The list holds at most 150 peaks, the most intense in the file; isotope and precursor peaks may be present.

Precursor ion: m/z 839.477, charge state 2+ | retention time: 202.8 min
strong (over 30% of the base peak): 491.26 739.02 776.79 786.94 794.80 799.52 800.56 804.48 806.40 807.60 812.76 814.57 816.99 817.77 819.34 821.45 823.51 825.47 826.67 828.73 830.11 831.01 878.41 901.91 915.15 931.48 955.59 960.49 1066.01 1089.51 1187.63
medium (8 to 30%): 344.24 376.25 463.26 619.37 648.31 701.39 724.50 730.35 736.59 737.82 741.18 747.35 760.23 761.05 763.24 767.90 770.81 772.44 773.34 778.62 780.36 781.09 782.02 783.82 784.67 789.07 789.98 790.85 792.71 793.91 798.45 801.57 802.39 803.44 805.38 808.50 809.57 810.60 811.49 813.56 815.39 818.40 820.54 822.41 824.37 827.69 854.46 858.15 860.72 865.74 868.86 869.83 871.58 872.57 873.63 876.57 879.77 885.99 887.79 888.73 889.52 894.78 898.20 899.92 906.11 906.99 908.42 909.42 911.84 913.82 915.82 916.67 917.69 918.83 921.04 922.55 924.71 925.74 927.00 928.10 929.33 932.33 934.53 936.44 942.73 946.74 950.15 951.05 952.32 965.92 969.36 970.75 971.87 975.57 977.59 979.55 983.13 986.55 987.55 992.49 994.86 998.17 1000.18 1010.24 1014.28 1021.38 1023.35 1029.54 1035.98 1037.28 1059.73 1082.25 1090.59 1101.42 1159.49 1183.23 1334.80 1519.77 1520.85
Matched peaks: 376.25 = y1 +K(tmt); 619.37 = y3 +GW; 747.35 = y4 +Q; 878.41 = y5 +M; 977.59 = y6 +V; 1090.59 = y7 +L; 1187.63 = y8 +P; 1334.80 = y9 +F; 344.24 = b1 +(tmt)-N; 491.26 = b2 +F; 701.39 = b4 +PL; 800.56 = b5 +V; 931.48 = b6 +M; 730.35 = y4-NH3; 463.26 = a2; 830.11 = p-H2O²⁺; 801.57 = b5 iso1; 932.33 = b6 iso1
Match: (tmt)-NFPLVMQGWK(tmt) [0.99]
Modified residues: a TMT 6/10/11-plex tag on the N-terminus and a TMT 6/10/11-plex tag on K10
Formula: C74[13C]8H126N16[15N]2O17S
Matched intensity: 15%
Protein's organism: Rattus norvegicus
Measured neutral mass: 1676.939 Da
Termini: one end was not made by the enzyme
Residues the ladder does not order: G8-W9

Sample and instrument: Organism of origin: Rattus norvegicus. Conditions of this sample: strain: Han Wistar (RjHan:WI); time: 12 weeks on diet; diet: CDAA and CSAA animals mixed in one TMT plex. The sample was digested using trypsin. Fragmentation: CID; instrument: Orbitrap Fusion Lumos. The fragment scans are low resolution (about ±0.5 m/z).